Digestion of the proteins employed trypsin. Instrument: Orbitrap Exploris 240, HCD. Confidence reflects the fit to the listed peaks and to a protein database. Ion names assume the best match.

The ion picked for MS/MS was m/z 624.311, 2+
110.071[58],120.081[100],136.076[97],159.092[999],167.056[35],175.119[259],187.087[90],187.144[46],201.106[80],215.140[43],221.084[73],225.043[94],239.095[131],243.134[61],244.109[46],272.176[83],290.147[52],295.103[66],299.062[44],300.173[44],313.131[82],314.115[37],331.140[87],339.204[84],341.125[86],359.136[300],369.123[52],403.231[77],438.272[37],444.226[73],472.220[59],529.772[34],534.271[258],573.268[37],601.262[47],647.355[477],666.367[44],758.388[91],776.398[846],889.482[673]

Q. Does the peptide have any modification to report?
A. No reportable modification.

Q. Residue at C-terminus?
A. It is arginine (R).

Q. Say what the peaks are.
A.
175.119	y1
290.147	y2
403.231	y3
534.271	y4
647.355	y5
776.398	y6
889.482	y7
359.136	b3
472.220	b4
601.262	b5
758.388	y6-H2O
529.772	y8-NH3++
341.125	b3-H2O
331.140	a3
444.226	a4
573.268	a5
215.140	LE-CO internal
243.134	LE internal
244.109	GW internal
272.176	WL-CO internal
300.173	WL internal
159.092	Imm-W

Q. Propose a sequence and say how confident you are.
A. DGWLEIMLDR
Confidence: 99%

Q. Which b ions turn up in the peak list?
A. b3, b4 and b5.

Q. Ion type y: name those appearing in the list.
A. y1, y2, y3, y4, y5, y6 and y7.

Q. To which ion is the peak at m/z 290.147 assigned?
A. mz=290.147; ion=y2; description=the last 2 residues (DR), charge 1+

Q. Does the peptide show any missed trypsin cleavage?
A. There are none.